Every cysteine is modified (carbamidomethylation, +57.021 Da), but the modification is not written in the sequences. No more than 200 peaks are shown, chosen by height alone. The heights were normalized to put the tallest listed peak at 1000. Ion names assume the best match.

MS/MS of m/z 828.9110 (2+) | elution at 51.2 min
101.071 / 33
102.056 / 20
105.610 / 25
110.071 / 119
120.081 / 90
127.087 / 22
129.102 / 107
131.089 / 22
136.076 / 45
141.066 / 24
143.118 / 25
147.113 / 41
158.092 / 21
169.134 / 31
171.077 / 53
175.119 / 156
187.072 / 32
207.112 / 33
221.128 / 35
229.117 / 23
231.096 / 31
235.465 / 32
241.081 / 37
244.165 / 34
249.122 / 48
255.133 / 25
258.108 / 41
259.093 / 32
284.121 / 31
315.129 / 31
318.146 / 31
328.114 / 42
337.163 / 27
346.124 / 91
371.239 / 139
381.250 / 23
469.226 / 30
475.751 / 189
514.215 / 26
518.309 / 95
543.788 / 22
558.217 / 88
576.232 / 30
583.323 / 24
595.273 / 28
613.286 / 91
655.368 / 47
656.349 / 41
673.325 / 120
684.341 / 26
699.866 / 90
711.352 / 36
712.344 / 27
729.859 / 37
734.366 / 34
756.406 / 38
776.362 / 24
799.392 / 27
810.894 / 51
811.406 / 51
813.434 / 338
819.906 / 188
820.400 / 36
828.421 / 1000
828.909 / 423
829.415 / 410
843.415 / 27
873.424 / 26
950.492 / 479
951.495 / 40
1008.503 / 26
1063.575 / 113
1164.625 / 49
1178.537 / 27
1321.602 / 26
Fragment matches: 175.119 y(1), 371.239 y(3), 518.309 y(4), 655.368 y(5), 756.406 y(6), 813.434 y(7), 950.492 y(8), 475.751 y(8)^2+, 1063.575 y(9), 1164.625 y(10), 656.349 y(11)^2+, 699.866 y(12)^2+, 259.093 b(2), 346.124 b(3), 158.092 y(1)-NH3, 241.081 b(2)-H2O, 328.114 b(3)-H2O, 576.232 b(5)-H2O, 102.056 a(1), 231.096 a(2), 819.906 prec-H2O^2+, 828.909 prec^2+, 221.128 internal FT-CO, 249.122 internal FT, 110.071 immonium H, 120.081 immonium F, 829.415 prec^2+ iso1, 951.495 y(8) iso1
Interpretation: EESFTIHGTHFPVR, confident
PTMs: none
Calculated monoisotopic mass: 1655.8056 Da
Precursor mass error: +1.1 ppm
Intensity explained: 56%
Cleavages seen: 11 of 13
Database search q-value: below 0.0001
Source protein: Laminin subunit alpha-2 (LAMA2, P24043)
Protein positions: 657-670
Species: Homo sapiens

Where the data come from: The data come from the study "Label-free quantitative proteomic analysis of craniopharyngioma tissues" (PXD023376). organism=Homo sapiens. Conditions of this sample: material: tumor tissue; clinical group: papillary craniopharyngioma. Proteolytic enzyme: trypsin. Recorded with HCD fragmentation (instrument: Q Exactive Plus).